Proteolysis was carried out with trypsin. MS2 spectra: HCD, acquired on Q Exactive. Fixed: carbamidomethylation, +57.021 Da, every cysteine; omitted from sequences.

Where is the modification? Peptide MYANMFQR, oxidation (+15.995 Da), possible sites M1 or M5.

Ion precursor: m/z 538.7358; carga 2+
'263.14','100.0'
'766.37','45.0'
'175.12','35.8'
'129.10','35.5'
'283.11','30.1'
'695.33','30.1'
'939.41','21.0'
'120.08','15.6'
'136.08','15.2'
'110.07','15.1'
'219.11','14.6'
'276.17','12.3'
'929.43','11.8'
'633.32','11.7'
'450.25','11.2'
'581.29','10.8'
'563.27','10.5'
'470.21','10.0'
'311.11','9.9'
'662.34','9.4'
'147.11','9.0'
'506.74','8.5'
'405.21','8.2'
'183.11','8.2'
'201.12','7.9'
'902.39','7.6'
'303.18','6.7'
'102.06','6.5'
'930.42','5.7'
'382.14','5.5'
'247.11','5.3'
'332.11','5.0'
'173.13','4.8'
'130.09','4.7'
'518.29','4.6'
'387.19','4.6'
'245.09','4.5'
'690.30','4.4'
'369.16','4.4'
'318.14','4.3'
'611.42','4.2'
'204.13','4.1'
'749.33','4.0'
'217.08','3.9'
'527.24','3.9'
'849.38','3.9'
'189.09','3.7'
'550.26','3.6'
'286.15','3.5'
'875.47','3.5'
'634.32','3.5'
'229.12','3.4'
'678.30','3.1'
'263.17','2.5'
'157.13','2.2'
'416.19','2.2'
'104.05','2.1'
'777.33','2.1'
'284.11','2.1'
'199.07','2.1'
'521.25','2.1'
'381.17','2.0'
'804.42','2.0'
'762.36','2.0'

Compatible with y5 at 695.33, y6 at 766.37 and y7 at 929.43: M1. Not compatible: M5. The modification is assigned to M1: M(ox)YANMFQR.

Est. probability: 99%
Peaks accounted for:
766.37  y6
175.12  y1
283.11  a2
695.33  y5
120.08  F immonium
136.08  Y immonium
929.43  y7
450.25  y3
581.29  y4
311.11  b2
506.74  p-CH4SO++
303.18  y2
382.14  b3
247.11  b2-CH4SO
318.14  b3-CH4SO
286.15  y2-NH3
678.30  y5-NH3
104.05  M immonium